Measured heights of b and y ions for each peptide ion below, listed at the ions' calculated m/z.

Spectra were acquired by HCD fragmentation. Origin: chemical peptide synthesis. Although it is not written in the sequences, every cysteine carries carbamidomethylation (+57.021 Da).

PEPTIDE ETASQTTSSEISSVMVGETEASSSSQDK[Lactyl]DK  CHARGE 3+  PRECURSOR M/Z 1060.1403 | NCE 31
<pre>
{147.113, 203} y1
{262.140, 223} y2
{289.145, 83} y4 2+
{302.135, 292} b3
{389.167, 147} b4
{462.256, 43} y3
{527.238, 74} y9 2+
{577.283, 502} y4
{618.273, 120} b6
{705.341, 51} y5
{792.373, 766} y6
{806.353, 25} b8
{820.368, 122} y15 2+
{879.405, 610} y7
{893.385, 83} b9
{966.437, 1000} y8
{1022.427, 164} b10
{1053.469, 565} y9
{1124.507, 492} y10
{1135.511, 488} b11
{1143.518, 300} y21 2+
{1253.549, 273} y11
{1354.597, 816} y12
{1408.644, 230} b14
{1539.684, 88} b15
{1540.661, 414} y14
{1638.753, 71} b16
{1639.729, 359} y15
{1770.770, 106} y16
</pre>

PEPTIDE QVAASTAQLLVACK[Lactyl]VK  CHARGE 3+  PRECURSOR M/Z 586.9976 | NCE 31
<pre>
{147.113, 534} y1
{228.134, 338} b2
{246.181, 76} y2
{299.171, 197} b3
{370.208, 337} b4
{446.297, 314} y3
{457.241, 100} b5
{558.288, 368} b6
{629.325, 209} b7
{757.384, 1000} b8
{806.940, 246} b15 2+
{870.468, 294} b9
{983.552, 35} b10
{1082.620, 18} b11
{1153.658, 3} b12
{1389.777, 3} y12
</pre>

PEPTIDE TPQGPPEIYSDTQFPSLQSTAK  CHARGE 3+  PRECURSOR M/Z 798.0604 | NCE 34
<pre>
{147.113, 66} y1
{199.108, 35} b2
{218.150, 40} y2
{319.198, 41} y3
{327.166, 22} b3
{384.188, 37} b4
{406.230, 142} y4
{416.232, 225} y8 2+
{481.241, 42} b5
{489.766, 30} y9 2+
{534.288, 94} y5
{578.293, 38} b6
{647.372, 89} y6
{707.336, 221} b7
{734.404, 158} y7
{820.420, 454} b8
{831.457, 1000} y8
{978.525, 306} y9
{983.483, 163} b9
{1070.515, 40} b10
{1106.584, 37} y10
{1185.542, 103} b11
{1207.632, 20} y11
{1286.590, 18} b12
{1322.659, 10} y12
{1409.691, 15} y13
{1414.649, 26} b13
{1561.717, 10} b14
</pre>

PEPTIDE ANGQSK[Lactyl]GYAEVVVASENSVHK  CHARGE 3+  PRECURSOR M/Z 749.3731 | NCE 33
<pre>
{147.113, 83} y1
{186.087, 159} b2
{243.109, 158} b3
{284.172, 348} y2
{371.167, 35} b4
{383.240, 52} y3
{400.698, 52} y7 2+
{436.217, 67} y8 2+
{458.199, 23} b5
{470.272, 49} y4
{475.222, 44} b9 2+
{485.751, 69} y9 2+
{535.285, 44} y10 2+
{539.744, 85} b10 2+
{584.315, 121} y5
{589.278, 36} b11 2+
{638.812, 55} b12 2+
{658.315, 51} b6
{713.358, 153} y6
{794.902, 50} y15 2+
{800.390, 610} y7
{871.427, 1000} y8
{878.400, 66} b8
{949.437, 78} b9
{970.495, 848} y9
{1050.503, 86} b20 2+
{1069.564, 439} y10
{1078.480, 338} b10
{1168.632, 152} y11
{1177.548, 164} b11
{1276.617, 48} b12
{1297.675, 78} y12
{1368.712, 127} y13
{1588.797, 62} y15
</pre>